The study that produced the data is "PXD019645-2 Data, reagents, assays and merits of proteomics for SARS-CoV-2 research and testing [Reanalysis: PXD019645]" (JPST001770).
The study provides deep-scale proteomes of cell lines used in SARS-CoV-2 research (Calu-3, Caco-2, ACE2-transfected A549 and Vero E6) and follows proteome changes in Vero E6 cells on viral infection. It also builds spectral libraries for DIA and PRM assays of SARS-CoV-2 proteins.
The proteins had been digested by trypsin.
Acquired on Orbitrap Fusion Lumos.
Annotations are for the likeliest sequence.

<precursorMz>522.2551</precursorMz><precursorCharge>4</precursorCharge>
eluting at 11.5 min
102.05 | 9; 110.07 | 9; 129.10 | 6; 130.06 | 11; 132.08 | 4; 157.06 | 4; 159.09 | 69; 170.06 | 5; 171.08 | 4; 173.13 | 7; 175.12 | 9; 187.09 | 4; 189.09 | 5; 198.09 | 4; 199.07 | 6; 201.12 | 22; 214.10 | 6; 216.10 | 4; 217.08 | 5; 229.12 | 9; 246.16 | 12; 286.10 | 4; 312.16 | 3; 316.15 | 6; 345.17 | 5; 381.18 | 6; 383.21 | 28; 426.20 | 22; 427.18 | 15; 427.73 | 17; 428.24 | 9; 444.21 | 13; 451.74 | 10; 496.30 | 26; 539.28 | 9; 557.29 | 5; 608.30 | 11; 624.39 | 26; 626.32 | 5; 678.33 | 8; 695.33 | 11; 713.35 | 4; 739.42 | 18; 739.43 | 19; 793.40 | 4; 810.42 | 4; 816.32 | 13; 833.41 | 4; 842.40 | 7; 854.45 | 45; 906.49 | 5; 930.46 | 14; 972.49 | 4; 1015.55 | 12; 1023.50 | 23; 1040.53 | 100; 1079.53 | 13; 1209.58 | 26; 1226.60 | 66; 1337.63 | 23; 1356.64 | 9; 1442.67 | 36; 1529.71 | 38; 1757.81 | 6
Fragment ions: 1040.53 is y8, 159.09 is immonium W, 1226.60 is y9, 854.45 is y7, 1529.71 is y12, 1442.67 is y11, 383.21 is y3, 1209.58 is y9-NH3, 496.30 is y4, 624.39 is y5, 1023.50 is y8-NH3, 1337.63 is y10-H2O, 201.12 is int(SL), 426.20 is b4-H2O, 739.42 is y6, 427.73 is y7++, 427.18 is b4-NH3, 444.21 is b4, 246.16 is y2, 539.28 is b5-H2O, 229.12 is int(LD), 175.12 is y1, 102.05 is immonium E, 110.07 is immonium H, 678.33 is y10++, 173.13 is int(SL-CO), 842.40 is b8-H2O, 1757.81 is y14, 199.07 is b2-NH3, 316.15 is int(SLD), 557.29 is b5, 626.32 is b6-H2O, 217.08 is int(SE), 189.09 is int(SE-CO), 198.09 is b2-H2O, 713.35 is b7-H2O, 216.10 is b2, 312.16 is b3-NH3
Shortlist:
  QSLDLSSEWWDDKLHAR, probability 50%
  QSLDISSEWWDDKLHAR, probability 50%
I/L variants: identical fragment masses.
Measured neutral mass: 2084.991 Da